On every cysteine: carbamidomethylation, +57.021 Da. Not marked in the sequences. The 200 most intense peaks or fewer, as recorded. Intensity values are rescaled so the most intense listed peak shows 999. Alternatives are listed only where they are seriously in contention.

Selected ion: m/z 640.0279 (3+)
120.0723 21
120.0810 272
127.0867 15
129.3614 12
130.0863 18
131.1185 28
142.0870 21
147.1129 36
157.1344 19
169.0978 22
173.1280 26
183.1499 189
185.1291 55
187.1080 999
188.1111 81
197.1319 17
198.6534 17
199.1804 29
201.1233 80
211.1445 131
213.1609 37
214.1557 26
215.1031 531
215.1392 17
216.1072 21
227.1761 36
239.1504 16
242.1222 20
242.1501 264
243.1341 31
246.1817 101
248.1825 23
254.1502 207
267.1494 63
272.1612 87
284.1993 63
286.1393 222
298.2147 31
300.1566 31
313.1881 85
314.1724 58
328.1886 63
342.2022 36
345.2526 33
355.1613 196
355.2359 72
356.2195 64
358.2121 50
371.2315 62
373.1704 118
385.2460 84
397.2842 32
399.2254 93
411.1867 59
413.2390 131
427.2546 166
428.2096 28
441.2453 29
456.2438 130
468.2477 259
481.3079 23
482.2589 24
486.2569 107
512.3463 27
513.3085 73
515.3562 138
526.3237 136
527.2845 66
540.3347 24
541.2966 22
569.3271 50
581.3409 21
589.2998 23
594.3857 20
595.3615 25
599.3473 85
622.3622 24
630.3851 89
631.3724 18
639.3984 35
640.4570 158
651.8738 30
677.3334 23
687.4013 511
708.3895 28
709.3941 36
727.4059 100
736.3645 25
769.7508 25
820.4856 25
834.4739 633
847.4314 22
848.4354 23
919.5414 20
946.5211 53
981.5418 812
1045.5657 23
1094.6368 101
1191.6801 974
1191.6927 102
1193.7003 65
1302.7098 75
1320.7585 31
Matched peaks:
147.1129,y(1)
246.1817,y(2)
345.2526,y(3)
173.1280,y(3)^2+
515.3562,y(5)
630.3851,y(6)
687.4013,y(7)
834.4739,y(8)
981.5418,y(9)
1094.6368,y(10)
1191.6801,y(11)
215.1031,b(2)
286.1393,b(3)
373.1704,b(4)
486.2569,b(5)
599.3473,b(6)
727.4059,b(7)
130.0863,y(1)-17
1302.7098,y(12)-17
708.3895,y(13)-17^2+
355.1613,b(4)-18
468.2477,b(5)-18
581.3409,b(6)-18
709.3941,b(7)-18
919.5414,b(9)-18
187.1080,a(2)
183.1499,PL-28 internal
199.1804,IL-28 internal
201.1233,SI internal
211.1445,PL internal
213.1609,LV internal
214.1557,LQ-28 internal
227.1761,IL internal
242.1501,LQ internal
254.1502,ASI-18 internal
272.1612,ASI internal
355.2359,ILQ internal
358.2121,PLF internal
371.2315,VASI internal
385.2460,ASIL internal
677.3334,PLFFGD internal
120.0810,imm. F
188.1111,a(2) isotope
216.1072,b(2) isotope
Proposed sequence: DVASILQPLFFGDGLVVK
Confidence in the match: 99%
Could also be: n/a
Calculated monoisotopic mass: 1917.0612 Da
Error: +0.4 ppm

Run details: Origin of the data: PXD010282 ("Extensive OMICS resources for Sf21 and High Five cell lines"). Organisms in this study: Spodoptera frugiperda and Trichoplusia ni. Sample details: strain: High Five; material: cells; extract: tryptic peptides, high pH reversed-phase prefractionated; method: MaxQuant Andromeda peak list, HCD FTMS. Digestion: trypsin. The software merged each recognised isotope cluster into one peak at charge 1.